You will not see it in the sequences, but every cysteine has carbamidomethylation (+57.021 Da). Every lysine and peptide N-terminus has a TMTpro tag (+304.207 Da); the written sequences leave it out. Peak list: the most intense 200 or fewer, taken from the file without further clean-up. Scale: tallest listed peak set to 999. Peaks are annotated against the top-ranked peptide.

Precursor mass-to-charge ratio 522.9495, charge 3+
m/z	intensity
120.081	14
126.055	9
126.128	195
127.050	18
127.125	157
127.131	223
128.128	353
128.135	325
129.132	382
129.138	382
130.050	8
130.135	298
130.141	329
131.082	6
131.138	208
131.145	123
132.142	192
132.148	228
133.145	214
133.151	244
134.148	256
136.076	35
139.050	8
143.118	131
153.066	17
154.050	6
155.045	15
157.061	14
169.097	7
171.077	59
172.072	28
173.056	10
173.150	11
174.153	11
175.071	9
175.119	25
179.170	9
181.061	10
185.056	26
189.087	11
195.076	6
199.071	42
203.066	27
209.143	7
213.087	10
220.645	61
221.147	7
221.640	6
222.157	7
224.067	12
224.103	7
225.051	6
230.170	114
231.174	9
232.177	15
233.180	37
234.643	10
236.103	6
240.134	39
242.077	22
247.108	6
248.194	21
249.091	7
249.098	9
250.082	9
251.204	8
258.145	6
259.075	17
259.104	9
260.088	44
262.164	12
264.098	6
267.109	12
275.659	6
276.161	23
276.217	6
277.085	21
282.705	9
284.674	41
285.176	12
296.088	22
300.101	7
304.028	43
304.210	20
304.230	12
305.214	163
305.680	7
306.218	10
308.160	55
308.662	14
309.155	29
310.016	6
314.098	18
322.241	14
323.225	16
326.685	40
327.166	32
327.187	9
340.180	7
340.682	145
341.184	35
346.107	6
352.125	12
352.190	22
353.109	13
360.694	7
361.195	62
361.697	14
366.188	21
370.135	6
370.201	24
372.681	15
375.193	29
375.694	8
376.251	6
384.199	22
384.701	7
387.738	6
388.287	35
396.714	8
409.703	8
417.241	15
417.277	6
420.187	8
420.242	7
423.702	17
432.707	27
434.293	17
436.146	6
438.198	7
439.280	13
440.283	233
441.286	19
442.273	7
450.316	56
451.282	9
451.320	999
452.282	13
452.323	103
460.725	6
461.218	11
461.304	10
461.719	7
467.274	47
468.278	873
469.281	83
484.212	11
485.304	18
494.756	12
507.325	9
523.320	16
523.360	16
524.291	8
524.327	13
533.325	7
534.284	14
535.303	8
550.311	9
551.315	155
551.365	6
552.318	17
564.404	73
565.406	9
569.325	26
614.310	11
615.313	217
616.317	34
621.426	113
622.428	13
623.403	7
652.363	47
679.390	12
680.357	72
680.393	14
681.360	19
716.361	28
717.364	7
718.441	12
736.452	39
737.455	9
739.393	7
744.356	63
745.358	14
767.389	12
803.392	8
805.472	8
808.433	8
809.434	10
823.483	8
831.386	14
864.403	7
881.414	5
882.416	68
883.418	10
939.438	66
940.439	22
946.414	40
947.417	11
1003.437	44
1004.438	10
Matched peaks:
y1 +K	451.320
y2 +I	564.404
y2++	282.705
y3 +G	621.426
y4 +D	736.452
y5 +S	823.483
b1 +Y	468.278
b2 +M(+15.99)	615.313
b3 +E	744.356
b4 +S	831.386
b5 +D	946.414
b6 +G	1003.437
y1-NH3	434.293
y4-H2O	718.441
y5-H2O	805.472
b2-CH4SO	551.315
b3-CH4SO	680.357
b4-CH4SO	767.389
b5-CH4SO	882.416
b6-CH4SO	939.438
a1	440.283
a3	716.361
a4	803.392
internal DG	173.056
internal SD-CO	175.071
internal SD-H2O	185.056
internal SD	203.066
internal SDG-H2O	242.077
internal M(+15.99)E-CO	249.091
internal M(+15.99)E-H2O	259.075
internal SDG	260.088
internal M(+15.99)E	277.085
imm Y	136.076
whole tag	305.214
tag reporter	126.128
tag reporter	127.125
tag reporter	127.131
tag reporter	128.128
tag reporter	128.135
tag reporter	129.132
tag reporter	129.138
tag reporter	130.135
tag reporter	130.141
tag reporter	131.138
tag reporter	131.145
tag reporter	132.142
tag reporter	132.148
tag reporter	133.145
tag reporter	133.151
tag reporter	134.148
whole tag isotope	306.218
a1 isotope	441.286
y1 isotope	452.323
b1 isotope	469.281
b2-CH4SO isotope	552.318
y2 isotope	565.406
b2 isotope	616.317
y3 isotope	622.428
b3-CH4SO isotope	681.360
a3 isotope	717.364
y4 isotope	737.455
b3 isotope	745.358
b5-CH4SO isotope	883.418
b6-CH4SO isotope	940.439
b5 isotope	947.417
b6 isotope	1004.438
ID: YM(+15.99)ESDGIK (prob. 99%)
Modifications: oxidation on M2 | Formula: C56[13C]14H113N11[15N]4O22S | Calculated mass: 1565.8256 Da | Mass error: +0.7 ppm | Share of listed intensity explained: 77% | Taxon: Rattus norvegicus | Precursor neutral mass: 1565.827 Da | Stretches of unproven order: none

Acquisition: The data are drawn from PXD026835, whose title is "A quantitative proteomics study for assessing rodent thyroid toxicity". Source organism: Rattus norvegicus. The sample: strain: Wistar (RjHan:WI), male; material: liver; fraction: 2. The proteins had been digested by trypsin. Which instrument and fragmentation? Q Exactive HF and HCD.